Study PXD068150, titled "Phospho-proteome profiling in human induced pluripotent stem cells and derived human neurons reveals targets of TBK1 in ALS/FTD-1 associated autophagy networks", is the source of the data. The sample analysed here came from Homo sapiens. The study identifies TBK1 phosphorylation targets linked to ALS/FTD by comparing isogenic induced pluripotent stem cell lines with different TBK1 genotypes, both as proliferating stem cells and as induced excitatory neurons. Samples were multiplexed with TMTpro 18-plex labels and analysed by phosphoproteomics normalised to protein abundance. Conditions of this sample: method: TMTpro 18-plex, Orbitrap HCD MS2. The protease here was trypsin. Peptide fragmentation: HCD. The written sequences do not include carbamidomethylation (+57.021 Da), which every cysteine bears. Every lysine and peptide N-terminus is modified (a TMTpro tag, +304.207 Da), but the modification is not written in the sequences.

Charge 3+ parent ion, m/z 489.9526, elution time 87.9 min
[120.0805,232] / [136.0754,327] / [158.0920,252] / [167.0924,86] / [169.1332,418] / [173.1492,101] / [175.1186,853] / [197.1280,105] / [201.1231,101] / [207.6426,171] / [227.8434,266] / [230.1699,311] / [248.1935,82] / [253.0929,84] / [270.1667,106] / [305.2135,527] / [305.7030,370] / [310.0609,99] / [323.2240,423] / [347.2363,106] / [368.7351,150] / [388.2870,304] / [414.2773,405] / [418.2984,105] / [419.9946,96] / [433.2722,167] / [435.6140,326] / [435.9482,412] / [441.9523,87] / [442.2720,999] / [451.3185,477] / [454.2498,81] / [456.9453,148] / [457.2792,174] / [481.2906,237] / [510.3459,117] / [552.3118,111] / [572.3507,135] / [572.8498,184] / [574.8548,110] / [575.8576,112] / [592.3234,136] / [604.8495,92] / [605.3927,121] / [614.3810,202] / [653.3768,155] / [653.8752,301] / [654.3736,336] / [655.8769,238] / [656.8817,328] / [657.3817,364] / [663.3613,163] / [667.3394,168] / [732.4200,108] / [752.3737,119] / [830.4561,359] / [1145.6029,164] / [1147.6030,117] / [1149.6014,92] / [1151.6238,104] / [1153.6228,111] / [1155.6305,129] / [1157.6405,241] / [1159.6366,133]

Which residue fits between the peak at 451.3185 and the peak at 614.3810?
The observed gap, 163.0625, agrees with the residue mass of tyrosine (Y), 163.0633.

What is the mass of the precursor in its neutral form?
1466.836 Da. Working: subtract the proton mass 1.00728 from the m/z, then multiply by 3.

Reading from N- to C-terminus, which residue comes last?
K (lysine).

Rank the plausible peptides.
HPVSEYK (prob. 0.98)

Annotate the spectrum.
442.2720 [b1], 305.2135 [tag ion], 451.3185 [y1], 414.2773 [a1], 830.4561 [y4], 136.0754 [imm. Y], 614.3810 [y2], 270.1667 [b2^2+]